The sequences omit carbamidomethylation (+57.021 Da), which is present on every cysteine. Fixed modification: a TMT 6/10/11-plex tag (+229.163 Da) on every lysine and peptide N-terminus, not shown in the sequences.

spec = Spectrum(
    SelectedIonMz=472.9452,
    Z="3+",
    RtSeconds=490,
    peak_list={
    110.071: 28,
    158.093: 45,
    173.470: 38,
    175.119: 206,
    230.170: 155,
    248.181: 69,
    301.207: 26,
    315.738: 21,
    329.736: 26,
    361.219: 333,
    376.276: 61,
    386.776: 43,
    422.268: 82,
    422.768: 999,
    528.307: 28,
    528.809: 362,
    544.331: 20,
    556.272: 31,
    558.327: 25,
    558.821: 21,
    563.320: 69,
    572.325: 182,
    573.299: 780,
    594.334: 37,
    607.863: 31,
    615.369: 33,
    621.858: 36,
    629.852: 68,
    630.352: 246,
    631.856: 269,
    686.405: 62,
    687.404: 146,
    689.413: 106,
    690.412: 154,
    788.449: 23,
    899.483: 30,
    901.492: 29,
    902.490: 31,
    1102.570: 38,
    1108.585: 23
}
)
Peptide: AKADPDSVR (very strong)
Chemical formula: C55[13C]8H107N15[15N]2O19
Error: -0.0 ppm
Share of listed intensity explained: 65%
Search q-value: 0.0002
Species: Chaetomium thermophilum
Neutral mass: 1415.814 Da
Stretches of unproven order: A3-D4, P5-D6
Fragment annotation: 175.119 = y1, 361.219 = y3, 573.299 = y5, 301.207 = b1, 329.736 = b2 2+, 422.768 = b4 2+, 528.809 = b6 2+, 572.325 = b7 2+, 621.858 = b8 2+, 158.093 = y1-NH3, 556.272 = y5-NH3, 563.320 = b7-H2O 2+, 544.331 = internal KAD, 230.170 = whole tag

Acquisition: The specimen is from Thermochaetoides thermophila. Recorded for this sample: strain: CGMCC 3.17990; material: mycelium; medium: CCM medium; time: 3 days growth; temperature: 30, 50 and 55 °C mixed in one TMT set; fraction: 15. The peptides come from proteins digested with trypsin. The spectra come from Q Exactive Plus, and fragmentation was by HCD.